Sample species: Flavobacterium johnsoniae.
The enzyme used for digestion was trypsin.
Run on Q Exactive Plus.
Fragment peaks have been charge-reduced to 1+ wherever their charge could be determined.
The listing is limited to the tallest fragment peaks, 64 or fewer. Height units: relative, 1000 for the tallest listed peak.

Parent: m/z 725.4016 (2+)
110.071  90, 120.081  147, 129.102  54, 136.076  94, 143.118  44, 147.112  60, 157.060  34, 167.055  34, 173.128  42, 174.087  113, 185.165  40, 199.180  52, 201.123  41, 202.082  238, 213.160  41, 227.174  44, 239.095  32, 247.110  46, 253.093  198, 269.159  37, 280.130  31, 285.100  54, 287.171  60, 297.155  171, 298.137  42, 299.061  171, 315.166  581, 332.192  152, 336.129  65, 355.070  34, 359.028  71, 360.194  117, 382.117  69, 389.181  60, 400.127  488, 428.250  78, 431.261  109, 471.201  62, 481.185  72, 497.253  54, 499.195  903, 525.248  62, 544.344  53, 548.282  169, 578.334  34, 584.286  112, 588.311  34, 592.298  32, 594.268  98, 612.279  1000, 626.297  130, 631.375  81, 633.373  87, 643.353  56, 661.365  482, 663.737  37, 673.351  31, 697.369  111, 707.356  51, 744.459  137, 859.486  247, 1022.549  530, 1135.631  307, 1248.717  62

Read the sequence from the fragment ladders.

A precursor at m/z 725.4016 with charge 2+ means a neutral mass of 1448.789 Da.

Take water plus a proton (19.018) as the start and read the y series from the C-terminus:
y1 147.112: +128.094 = K
y3 332.192: +185.080 = possibly A + N, or G + Q (order not shown)
y4 431.261: +99.069 = V
y5 544.344: +113.083 = L/I
y6 631.375: +87.031 = S
y7 744.459: +113.084 = L/I
y8 859.486: +115.027 = D
y9 1022.549: +163.063 = Y
y10 1135.631: +113.082 = L/I
y11 1248.717: +113.086 = L/I
From the last y ion up to MH+: 201.08 = possibly N + S (order not shown)

b series, N-terminal residue first, counted from a proton (1.007):
b2 202.082: +201.075 = possibly N + S (order not shown)
b3 315.166: +113.084 = L/I
b4 428.250: +113.084 = L/I

These steps get as far as <201.075>LLYDLSLV<185.080>K, leaving the gaps open. Each L may be isoleucine.

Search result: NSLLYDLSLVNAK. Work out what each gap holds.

NS weighs 201.075, for the gap of 201.075.
NA weighs 185.080, for the gap of 185.080.
Peptide mass: 1448.787 Da (calculated).

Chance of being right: 99%
Marked peaks: 129.102 -> y1-H2O+; 136.076 -> imm Y; 147.112 -> y1+; 174.087 -> a2+; 201.123 -> y2-NH3+; 202.082 -> b2+; 287.171 -> a3+; 297.155 -> b3-H2O+; 298.137 -> b3-NH3+; 315.166 -> b3+; 332.192 -> y3+; 428.250 -> b4+; 431.261 -> y4+; 544.344 -> y5+; 631.375 -> y6+; 744.459 -> y7+; 859.486 -> y8+; 1022.549 -> y9+; 1135.631 -> y10+; 1248.717 -> y11+